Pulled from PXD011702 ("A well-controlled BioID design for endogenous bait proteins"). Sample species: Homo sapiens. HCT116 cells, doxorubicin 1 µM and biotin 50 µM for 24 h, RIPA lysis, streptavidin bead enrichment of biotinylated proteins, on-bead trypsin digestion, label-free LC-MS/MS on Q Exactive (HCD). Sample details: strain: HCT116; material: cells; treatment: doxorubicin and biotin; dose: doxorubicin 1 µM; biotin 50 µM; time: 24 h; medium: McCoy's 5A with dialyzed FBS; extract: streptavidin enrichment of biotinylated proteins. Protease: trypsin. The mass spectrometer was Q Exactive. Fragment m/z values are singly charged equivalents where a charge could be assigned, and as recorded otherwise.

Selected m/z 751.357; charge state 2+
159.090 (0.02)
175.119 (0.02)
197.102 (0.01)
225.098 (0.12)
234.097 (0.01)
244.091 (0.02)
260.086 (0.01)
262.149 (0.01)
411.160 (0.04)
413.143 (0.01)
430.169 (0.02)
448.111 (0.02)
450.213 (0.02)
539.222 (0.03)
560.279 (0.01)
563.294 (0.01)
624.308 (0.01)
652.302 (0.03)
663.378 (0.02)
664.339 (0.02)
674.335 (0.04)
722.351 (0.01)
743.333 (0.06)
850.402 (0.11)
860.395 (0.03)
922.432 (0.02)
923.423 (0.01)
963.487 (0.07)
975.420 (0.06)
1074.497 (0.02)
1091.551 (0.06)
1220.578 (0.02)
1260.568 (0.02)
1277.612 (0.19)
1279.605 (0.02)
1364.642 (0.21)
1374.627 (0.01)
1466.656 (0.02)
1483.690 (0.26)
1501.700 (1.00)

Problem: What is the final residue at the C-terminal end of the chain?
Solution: Arginine (R)

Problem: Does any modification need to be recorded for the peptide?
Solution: No, none to report.

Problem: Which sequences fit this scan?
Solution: HSGEQLGETLGMSR (99%)

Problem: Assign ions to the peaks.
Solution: 1501.700 [precursor], 1364.642 [y13], 1277.612 [y12], 225.098 [b2], 850.402 [y8], 963.487 [y9], 1091.551 [y10], 411.160 [b4], 652.302 [b6], 539.222 [b5], 175.119 [y1], 664.339 [y6], 450.213 [y4], 1220.578 [y11], 1260.568 [y12-NH3], 563.294 [y5], 197.102 [a2], 624.308 [a6], 262.149 [y2]

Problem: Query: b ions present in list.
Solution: b2, b4, b5 and b6.